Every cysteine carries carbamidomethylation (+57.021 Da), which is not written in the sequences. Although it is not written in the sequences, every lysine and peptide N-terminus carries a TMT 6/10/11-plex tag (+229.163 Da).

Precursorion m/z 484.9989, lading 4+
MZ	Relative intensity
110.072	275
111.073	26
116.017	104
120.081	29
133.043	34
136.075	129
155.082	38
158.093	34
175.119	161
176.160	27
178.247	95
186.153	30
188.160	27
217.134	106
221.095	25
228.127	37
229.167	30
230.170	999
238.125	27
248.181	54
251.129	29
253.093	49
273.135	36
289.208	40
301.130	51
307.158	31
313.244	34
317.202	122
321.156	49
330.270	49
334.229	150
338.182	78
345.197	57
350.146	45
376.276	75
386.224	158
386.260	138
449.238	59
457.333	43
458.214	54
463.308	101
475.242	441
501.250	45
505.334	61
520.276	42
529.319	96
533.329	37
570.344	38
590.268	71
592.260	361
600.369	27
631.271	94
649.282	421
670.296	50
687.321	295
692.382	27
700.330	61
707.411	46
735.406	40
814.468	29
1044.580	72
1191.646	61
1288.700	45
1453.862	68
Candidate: SCDGPFKPDHYR
P(correct): 99%
Theoretical neutral mass: 1935.9667 Da; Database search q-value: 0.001; From protein: Adenosylhomocysteinase (AHCY, P23526); Taxon: Homo sapiens; Measured neutral mass: 1935.966 Da; Peptide ends: one end was not made by the enzyme; Order taken from the database: C2-D3
Peak identities:
- 175.119: y1
- 338.182: y2
- 475.242: y3
- 238.125: y3^2+
- 590.268: y4
- 687.321: y5
- 1044.580: y6
- 1191.646: y7
- 1288.700: y8
- 317.202: b1
- 592.260: b3
- 649.282: b4
- 158.093: y1-NH3
- 321.156: y2-NH3
- 458.214: y3-NH3
- 670.296: y5-NH3
- 631.271: b4-H2O
- 289.208: a1
- 155.082: internal-GP
- 253.093: internal-DH
- 273.135: internal-HY-CO
- 301.130: internal-HY
- 350.146: internal-PDH
- 505.334: internal-FK
- 570.344: internal-KPD
- 814.468: internal-PFKPD
- 110.072: imm(H)
- 120.081: imm(F)
- 133.043: imm(C(cam))
- 136.075: imm(Y)
- 230.170: tag ion
- 111.073: imm(H) isotope

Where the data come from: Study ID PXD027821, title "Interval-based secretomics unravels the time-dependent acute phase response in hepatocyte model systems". The sample was obtained from Homo sapiens. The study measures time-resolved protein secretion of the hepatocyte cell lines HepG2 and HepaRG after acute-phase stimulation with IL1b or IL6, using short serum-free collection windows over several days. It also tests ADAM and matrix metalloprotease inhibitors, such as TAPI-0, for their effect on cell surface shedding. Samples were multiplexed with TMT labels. The proteins underwent trypsin digestion. Mass spectrometer used: Q Exactive.